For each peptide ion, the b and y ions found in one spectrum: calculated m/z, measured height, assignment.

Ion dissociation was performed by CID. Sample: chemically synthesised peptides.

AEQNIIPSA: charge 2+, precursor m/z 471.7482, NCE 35
177.087	3 (y2)
201.087	4 (b2)
274.140	76 (y3)
329.146	2 (b3)
387.224	82 (y4)
443.188	13 (b4)
500.308	1 (y5)
556.273	100 (b5)
614.351	1 (y6)
669.357	98 (b6)
742.409	1 (y7)
766.409	1 (b7)
853.441	2 (b8)
871.452	1 (y8)

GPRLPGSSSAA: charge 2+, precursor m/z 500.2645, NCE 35
161.092	3 (y2)
248.124	3 (y3)
311.183	2 (b3)
333.190	1 (b7^2+)
335.156	2 (y4)
376.706	1 (b8^2+)
420.222	12 (b9^2+)
422.188	29 (y5)
423.227	4 (y9^2+)
424.267	12 (b4)
455.741	100 (b10^2+)
471.754	3 (y10^2+)
521.319	2 (b5)
576.262	7 (y7)
578.341	2 (b6)
665.373	3 (b7)
689.346	3 (y8)
752.405	8 (b8)
839.437	7 (b9)
910.474	1 (b10)

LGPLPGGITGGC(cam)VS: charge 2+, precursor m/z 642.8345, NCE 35
205.118	1 (y2)
268.166	7 (b3)
365.149	1 (y3)
381.250	47 (b4)
422.170	2 (y4)
478.302	2 (b5)
479.192	4 (y5)
535.324	2 (b6)
580.240	15 (y6)
693.324	1 (y7)
705.429	14 (b8)
750.345	2 (y8)
806.477	7 (b9)
807.367	4 (y9)
863.499	3 (b10)
904.419	100 (y10)
920.520	1 (b11)
1017.503	1 (y11)
1080.551	8 (b12)
1114.556	1 (y12)
1171.578	1 (y13)
1179.619	1 (b13)

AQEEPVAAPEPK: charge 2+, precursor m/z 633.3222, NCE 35
200.103	15 (b2)
244.166	6 (y2)
306.671	1 (y6^2+)
329.146	11 (b3)
356.205	1 (y7^2+)
373.208	1 (y3)
404.732	4 (y8^2+)
458.188	30 (b4)
469.253	1 (y9^2+)
470.261	32 (y4)
533.774	2 (y10^2+)
541.298	28 (y5)
555.241	1 (b5)
597.804	3 (y11^2+)
612.335	14 (y6)
654.309	6 (b6)
711.404	2 (y7)
725.346	18 (b7)
796.384	24 (b8)
808.456	100 (y8)
893.436	1 (b9)
937.499	22 (y9)
1022.479	8 (b10)
1066.542	48 (y10)
1119.532	1 (b11)

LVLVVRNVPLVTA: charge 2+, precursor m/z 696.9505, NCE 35
213.160	1 (b2)
290.171	3 (y3)
326.244	1 (b3)
403.255	1 (y4)
425.312	2 (b4)
435.264	1 (y8^2+)
447.300	2 (b8^2+)
495.827	7 (b9^2+)
500.308	64 (y5)
524.381	1 (b5)
534.332	1 (y10^2+)
552.369	30 (b10^2+)
590.874	2 (y11^2+)
599.376	1 (y6)
601.903	46 (b11^2+)
640.408	1 (y12^2+)
652.427	48 (b12^2+)
680.482	3 (b6)
713.419	1 (y7)
794.525	1 (b7)
869.520	3 (y8)
893.593	100 (b8)
968.589	4 (y9)
990.646	3 (b9)
1067.657	2 (y10)
1103.730	16 (b10)
1180.741	1 (y11)
1202.798	20 (b11)
1279.810	1 (y12)

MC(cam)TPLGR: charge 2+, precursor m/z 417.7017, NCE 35
175.119	100 (y1)
221.642	1 (y4^2+)
232.140	6 (y2)
272.166	6 (y5^2+)
292.078	47 (b2)
345.224	3 (y3)
352.181	10 (y6^2+)
393.126	18 (b3)
442.277	45 (y4)
490.179	2 (b4)
543.325	81 (y5)
603.263	14 (b5)
660.284	6 (b6)
703.356	15 (y6)

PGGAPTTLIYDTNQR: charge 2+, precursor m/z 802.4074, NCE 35
283.140	18 (b4)
303.178	2 (y2)
380.193	3 (b5)
417.220	3 (y3)
481.241	4 (b6)
518.268	67 (y4)
562.291	1 (y9^2+)
582.288	5 (b7)
633.295	31 (y5)
661.341	19 (y11^2+)
695.372	17 (b8)
696.859	3 (y12^2+)
725.370	1 (y13^2+)
753.881	2 (y14^2+)
796.358	40 (y6)
808.456	3 (b9)
909.442	61 (y7)
971.520	8 (b10)
1022.527	27 (y8)
1086.547	29 (b11)
1123.574	16 (y9)
1187.594	1 (b12)
1224.622	8 (y10)
1301.637	1 (b13)
1321.675	100 (y11)
1392.712	1 (y12)
1429.696	2 (b14)
1449.733	2 (y13)
1506.755	2 (y14)

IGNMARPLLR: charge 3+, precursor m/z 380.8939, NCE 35
144.605	1 (y2^2+)
171.113	4 (b2)
175.119	1 (y1)
201.147	1 (y3^2+)
249.674	1 (y4^2+)
285.156	2 (b3)
288.203	1 (y2)
322.171	2 (b6^2+)
327.724	2 (y5^2+)
363.243	11 (y6^2+)
370.697	1 (b7^2+)
401.287	1 (y3)
416.196	1 (b4)
427.239	1 (b8^2+)
428.763	5 (y7^2+)
485.784	23 (y8^2+)
498.340	3 (y4)
514.295	100 (y9^2+)
643.334	1 (b6)
654.441	1 (y5)
853.471	1 (b8)

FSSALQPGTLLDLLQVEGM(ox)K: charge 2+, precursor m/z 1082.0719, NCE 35
322.140	1 (b3)
351.170	2 (y3)
393.177	1 (b4)
480.212	6 (y4)
506.261	4 (b5)
579.281	4 (y5)
581.313	1 (y10^2+)
634.320	15 (b6)
688.379	1 (y12^2+)
707.339	8 (y6)
731.372	1 (b7)
765.416	7 (y14^2+)
788.394	3 (b8)
820.423	12 (y7)
829.445	5 (y15^2+)
885.987	3 (y16^2+)
889.441	3 (b9)
921.506	1 (y17^2+)
933.507	7 (y8)
965.022	4 (y18^2+)
1002.525	6 (b10)
1008.538	1 (y19^2+)
1048.534	11 (y9)
1115.609	3 (b11)
1161.618	12 (y10)
1230.636	3 (b12)
1274.702	7 (y11)
1343.721	3 (b13)
1375.750	2 (y12)
1432.772	4 (y13)
1456.805	4 (b14)
1529.824	100 (y14)
1584.863	2 (b15)
1657.883	6 (y15)
1683.932	4 (b16)
1770.967	1 (y16)
1812.974	2 (b17)
1842.004	1 (y17)
1869.996	1 (b18)